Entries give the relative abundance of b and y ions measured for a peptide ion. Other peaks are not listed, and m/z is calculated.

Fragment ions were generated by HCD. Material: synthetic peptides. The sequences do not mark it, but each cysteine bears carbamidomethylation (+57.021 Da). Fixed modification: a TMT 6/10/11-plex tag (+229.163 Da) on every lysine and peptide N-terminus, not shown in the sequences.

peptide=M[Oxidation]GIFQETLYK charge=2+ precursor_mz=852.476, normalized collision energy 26
376.28   100 <y(1)> | 377.21   50 <b(1)> | 539.34   100 <y(2)> | 547.31   50 <b(3)> | 753.47   100 <y(4)> | 1157.64   100 <y(7)> | 1327.75   50 <y(9)> | 1328.68   50 <b(9)>

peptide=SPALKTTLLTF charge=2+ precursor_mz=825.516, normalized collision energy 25
267.13   3 <y(2)> | 317.20   22 <b(1)> | 380.22   1 <y(3)> | 478.32   5 <b(5) 2+> | 485.29   3 <b(3)> | 528.84   6 <b(6) 2+> | 579.37   12 <b(7) 2+> | 598.38   3 <b(4)> |
635.91   44 <b(8) 2+> | 667.42   9 <y(10) 2+> | 692.45   100 <b(9) 2+> | 742.98   87 <b(10) 2+> | 955.63   1 <b(5)> | 1052.66   2 <y(7)> | 1165.74   1 <y(8)> | 1270.81   1 <b(8)> |
1333.83   13 <y(10)>

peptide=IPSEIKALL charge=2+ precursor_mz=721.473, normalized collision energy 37
132.10   1 <y(1)> | 245.19   2 <y(2)> | 343.25   100 <b(1)> | 550.35   2 <y(8) 2+> | 563.87   9 <b(6) 2+> | 599.38   21 <b(7) 2+> | 655.93   13 <b(8) 2+> | 656.38   10 <b(4)> |
673.48   13 <y(4)> | 769.47   4 <b(5)> | 786.57   9 <y(5)> | 915.61   4 <y(6)> | 1002.64   4 <y(7)> | 1099.69   91 <y(8)>

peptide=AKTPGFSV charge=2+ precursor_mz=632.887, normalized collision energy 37
118.09   3 <y(1)> | 205.12   17 <y(2)> | 301.21   19 <b(1)> | 352.19   3 <y(3)> | 409.21   1 <y(4)> | 457.30   75 <b(5) 2+> | 506.26   28 <y(5)> | 530.83   100 <b(6) 2+> |
574.35   69 <b(7) 2+> | 607.31   8 <y(6)> | 658.47   19 <b(2)> | 759.51   19 <b(3)> | 913.59   8 <b(5)> | 964.57   10 <y(7)> | 1060.66   4 <b(6)> | 1147.69   1 <b(7)>

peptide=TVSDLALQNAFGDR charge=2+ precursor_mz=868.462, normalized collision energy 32
175.12   79 <y(1)> | 290.15   2 <y(2)> | 331.22   51 <b(1)> | 347.17   8 <y(3)> | 430.29   35 <b(2)> | 494.24   10 <y(4)> | 517.32   13 <b(3)> | 565.27   10 <y(5)> |
632.35   100 <b(4)> | 679.32   12 <y(6)> | 745.43   28 <b(5)> | 807.37   14 <y(7)> | 816.47   54 <b(6)> | 920.46   17 <y(8)> | 929.55   30 <b(7)> | 991.50   20 <y(9)> |
1057.61   15 <b(8)> | 1104.58   62 <y(10)> | 1171.65   9 <b(9)> | 1219.61   10 <y(11)> | 1242.69   9 <b(10)> | 1306.64   30 <y(12)> | 1389.76   4 <b(11)> | 1405.71   24 <y(13)> |
1446.78   1 <b(12)> | 1561.81   18 <b(13)>

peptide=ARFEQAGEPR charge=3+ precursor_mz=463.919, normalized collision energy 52
175.12   87 <y(1)> | 229.16   16 <b(2) 2+> | 272.17   100 <y(2)> | 301.21   21 <b(1)> | 302.69   2 <b(3) 2+> | 367.21   19 <b(4) 2+> | 431.24   13 <b(5) 2+> | 457.31   2 <b(2)> |
458.24   6 <y(4)> | 466.76   3 <b(6) 2+> | 495.27   2 <b(7) 2+> | 529.27   6 <y(5)> | 657.33   2 <y(6)> | 733.42   4 <b(4)> | 786.37   1 <y(7)> | 861.48   1 <b(5)> |
933.44   3 <y(8)>

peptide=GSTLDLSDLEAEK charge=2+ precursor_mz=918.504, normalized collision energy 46
287.19   29 <b(1)> | 374.22   37 <b(2)> | 376.28   36 <y(1)> | 475.27   44 <b(3)> | 505.32   13 <y(2)> | 576.36   17 <y(3)> | 588.36   17 <b(4)> | 703.38   100 <b(5)> |
705.40   5 <y(4)> | 816.47   8 <b(6)> | 818.48   6 <y(5)> | 903.50   5 <b(7)> | 933.51   1 <y(6)> | 1018.53   25 <b(8)> | 1020.54   2 <y(7)> | 1131.61   2 <b(9)> |
1133.63   1 <y(8)> | 1260.65   2 <b(10)>

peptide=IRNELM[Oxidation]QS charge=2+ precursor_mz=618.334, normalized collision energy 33
234.11   36 <y(2)> | 343.25   11 <b(1)> | 371.72   53 <b(4) 2+> | 381.14   18 <y(3)> | 428.27   26 <b(5) 2+> | 501.78   69 <b(6) 2+> | 565.81   100 <b(7) 2+> | 742.44   24 <b(4)> |
855.52   25 <b(5)> | 1002.56   22 <b(6)>

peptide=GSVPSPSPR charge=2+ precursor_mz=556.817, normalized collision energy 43
175.12   57 <y(1)> | 272.17   27 <y(2)> | 287.19   14 <b(1)> | 374.22   54 <b(2)> | 456.26   15 <y(4)> | 473.29   100 <b(3)> | 570.34   6 <b(4)> | 640.34   44 <y(6)> |
657.38   56 <b(5)> | 739.41   9 <y(7)> | 826.44   8 <y(8)> | 841.46   25 <b(7)>

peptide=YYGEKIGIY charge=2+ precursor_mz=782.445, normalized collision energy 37
295.17   2 <y(2)> | 393.23   55 <b(1)> | 550.31   55 <b(5) 2+> | 556.30   24 <b(2)> | 606.86   37 <b(6) 2+> | 613.32   11 <b(3)> | 635.37   100 <b(7) 2+> | 691.91   37 <b(8) 2+> |
742.36   39 <b(4)> | 822.53   23 <y(5)> | 951.57   6 <y(6)> | 1008.59   36 <y(7)> | 1099.62   4 <b(5)> | 1171.66   36 <y(8)>

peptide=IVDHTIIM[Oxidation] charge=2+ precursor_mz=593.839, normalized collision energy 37
166.05   41 <y(1)> | 279.14   32 <y(2)> | 343.25   11 <b(1)> | 347.71   88 <b(4) 2+> | 398.23   95 <b(5) 2+> | 442.32   8 <b(2)> | 454.77   7 <b(6) 2+> | 511.32   3 <b(7) 2+> |
557.35   100 <b(3)> | 694.41   31 <b(4)> | 795.46   25 <b(5)> | 908.54   8 <b(6)>

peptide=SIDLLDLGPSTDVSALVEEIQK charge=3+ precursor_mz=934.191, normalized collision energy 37
317.20   4 <b(1)> | 376.28   55 <y(1)> | 430.29   4 <b(2)> | 504.33   66 <y(2)> | 545.31   27 <b(3)> | 617.42   33 <y(3)> | 658.40   28 <b(4)> | 746.46   30 <y(4)> |
771.48   33 <b(5)> | 875.50   56 <y(5)> | 886.51   100 <b(6)> | 974.57   38 <y(6)> | 999.59   86 <b(7)> | 1056.61   85 <b(8)> | 1087.66   16 <y(7)> | 1158.69   7 <y(8)> |
1240.70   4 <b(10)> | 1245.73   15 <y(9)> | 1344.79   3 <y(10)> | 1456.77   9 <b(12)> | 1459.82   3 <y(11)> | 1555.84   2 <b(13)> | 1713.91   3 <b(15)>